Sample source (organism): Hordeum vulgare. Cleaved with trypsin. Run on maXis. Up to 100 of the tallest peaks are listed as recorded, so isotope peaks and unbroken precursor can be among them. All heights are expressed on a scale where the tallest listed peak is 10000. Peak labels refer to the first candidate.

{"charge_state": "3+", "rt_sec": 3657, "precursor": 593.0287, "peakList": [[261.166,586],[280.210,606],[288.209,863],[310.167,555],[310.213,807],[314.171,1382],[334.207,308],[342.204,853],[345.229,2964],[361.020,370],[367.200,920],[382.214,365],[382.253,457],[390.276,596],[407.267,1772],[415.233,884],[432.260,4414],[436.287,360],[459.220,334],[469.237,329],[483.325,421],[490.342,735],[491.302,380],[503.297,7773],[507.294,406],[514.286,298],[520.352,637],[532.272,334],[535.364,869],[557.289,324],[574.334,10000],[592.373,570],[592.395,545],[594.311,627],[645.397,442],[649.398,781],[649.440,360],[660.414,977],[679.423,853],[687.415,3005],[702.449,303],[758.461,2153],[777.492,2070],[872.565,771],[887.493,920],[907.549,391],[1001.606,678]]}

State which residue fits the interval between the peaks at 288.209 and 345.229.
The separation is 57.020, consistent with glycine (G) at residue mass 57.021.

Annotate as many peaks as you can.
288.209 y(2) +LR; 345.229 y(3) +G; 432.260 y(4) +S; 503.297 y(5) +A; 574.334 y(6) +A; 687.415 y(7) +L; 758.461 y(8) +A; 887.493 y(9) +E; 777.492 b(7); 415.233 y(4)-NH3; 660.414 b(6)-H2O; 872.565 b(8)-H2O; 1001.606 b(9)-H2O; 310.213 int PIV; 314.171 int LEA; 342.204 int VLE; 407.267 int PPIV; 520.352 int PPIVL; 649.398 int PPIVLE

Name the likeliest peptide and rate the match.
ELKPPIVLEALAASGLR
Est. probability: 99%

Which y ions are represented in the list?
y2, y3, y4, y5, y6, y7, y8 and y9.

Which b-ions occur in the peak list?
b7.